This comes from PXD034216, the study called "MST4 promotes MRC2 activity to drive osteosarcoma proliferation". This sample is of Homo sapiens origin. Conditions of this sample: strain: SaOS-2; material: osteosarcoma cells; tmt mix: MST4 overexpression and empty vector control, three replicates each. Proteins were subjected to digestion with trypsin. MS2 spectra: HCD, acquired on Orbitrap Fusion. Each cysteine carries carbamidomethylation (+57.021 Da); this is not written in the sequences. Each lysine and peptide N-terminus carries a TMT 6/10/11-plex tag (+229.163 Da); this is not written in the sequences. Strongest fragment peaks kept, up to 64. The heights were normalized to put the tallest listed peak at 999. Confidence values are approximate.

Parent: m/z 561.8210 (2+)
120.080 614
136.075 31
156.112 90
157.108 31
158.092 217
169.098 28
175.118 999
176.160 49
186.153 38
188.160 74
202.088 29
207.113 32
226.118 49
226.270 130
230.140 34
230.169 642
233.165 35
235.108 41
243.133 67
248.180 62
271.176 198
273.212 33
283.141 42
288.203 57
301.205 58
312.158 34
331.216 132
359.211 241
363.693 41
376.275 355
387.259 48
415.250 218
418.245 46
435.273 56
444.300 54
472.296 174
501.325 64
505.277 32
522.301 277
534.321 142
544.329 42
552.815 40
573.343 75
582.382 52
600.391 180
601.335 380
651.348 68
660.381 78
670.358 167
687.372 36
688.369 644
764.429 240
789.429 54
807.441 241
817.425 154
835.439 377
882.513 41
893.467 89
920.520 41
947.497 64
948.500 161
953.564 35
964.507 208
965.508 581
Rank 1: ELESFLR [almost certain, 98%]
Elemental formula: C48[13C]4H84N11[15N]O15
Calculated monoisotopic mass: 1121.6284 Da
Precursor error: -0.8 ppm
Explained intensity: 65%
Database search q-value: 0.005
Source protein: Microtubule-actin cross-linking factor 1, isoforms 1/2/3/4/5 (MACF1, Q9UPN3)
Assigned peaks: 175.118 is y1; 288.203 is y2; 435.273 is y3; 522.301 is y4; 651.348 is y5; 764.429 is y6; 359.211 is b1; 472.296 is b2; 601.335 is b3; 688.369 is b4; 835.439 is b5; 157.108 is y1-H2O; 158.092 is y1-NH3; 271.176 is y2-NH3; 418.245 is y3-NH3; 505.277 is y4-NH3; 670.358 is b4-H2O; 817.425 is b5-H2O; 331.216 is a1; 444.300 is a2; 573.343 is a3; 807.441 is a5; 552.815 is precursor-H2O++; 207.113 is SF-CO internal; 235.108 is SF internal; 243.133 is LE internal; 120.080 is imm. F; 230.169 is cleaved tag